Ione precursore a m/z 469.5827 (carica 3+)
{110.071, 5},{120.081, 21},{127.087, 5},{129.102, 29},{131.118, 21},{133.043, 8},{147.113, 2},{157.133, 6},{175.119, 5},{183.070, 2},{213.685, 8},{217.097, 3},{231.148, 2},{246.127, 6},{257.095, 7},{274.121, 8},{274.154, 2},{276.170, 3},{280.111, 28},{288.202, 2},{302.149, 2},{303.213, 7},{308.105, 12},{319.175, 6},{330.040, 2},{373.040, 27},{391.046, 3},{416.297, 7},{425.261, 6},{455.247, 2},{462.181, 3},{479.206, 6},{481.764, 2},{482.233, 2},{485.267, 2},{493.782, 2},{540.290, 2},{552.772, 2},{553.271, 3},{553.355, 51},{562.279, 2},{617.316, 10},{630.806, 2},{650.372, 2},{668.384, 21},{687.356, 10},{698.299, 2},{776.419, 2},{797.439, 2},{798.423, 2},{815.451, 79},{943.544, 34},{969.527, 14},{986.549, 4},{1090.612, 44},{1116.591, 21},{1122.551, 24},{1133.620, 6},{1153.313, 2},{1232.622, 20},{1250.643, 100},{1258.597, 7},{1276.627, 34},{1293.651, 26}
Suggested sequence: IC(+57.02)FK(+43.01)FDHLRK, 90%
Formula: C64H99N19O15S
Monoisotopic mass: 1405.7289 Da
Precursor mass error: -1.8 ppm
Share of listed intensity explained: 52%
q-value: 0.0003
From protein: F-actin-capping protein subunit alpha-2 (Capza2, P47754)
Neutral mass: 1405.726 Da
Stretches of unproven order: none
Fragment assignments:
m/z 147.113: y1
m/z 303.213: y2
m/z 416.297: y3
m/z 553.355: y4
m/z 668.384: y5
m/z 815.451: y6
m/z 986.549: y7
m/z 493.782: y7 2+
m/z 1133.620: y8
m/z 1293.651: y9
m/z 274.121: b2
m/z 552.772: b8 2+
m/z 129.102: y1-H2O
m/z 650.372: y5-H2O
m/z 797.439: y6-H2O
m/z 798.423: y6-NH3
m/z 969.527: y7-NH3
m/z 485.267: y7-NH3 2+
m/z 1116.591: y8-NH3
m/z 1276.627: y9-NH3
m/z 246.127: a2
m/z 280.111: int(C(+57.02)F-CO)
m/z 308.105: int(C(+57.02)F)
m/z 319.175: int(FK(+43.01))
m/z 479.206: int(C(+57.02)FK(+43.01))
m/z 110.071: immonium H
m/z 120.081: immonium F
m/z 133.043: immonium C(cam)

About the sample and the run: Sample organism: Mus musculus. Peptides were generated by digestion with trypsin. The peptides were measured on Q Exactive.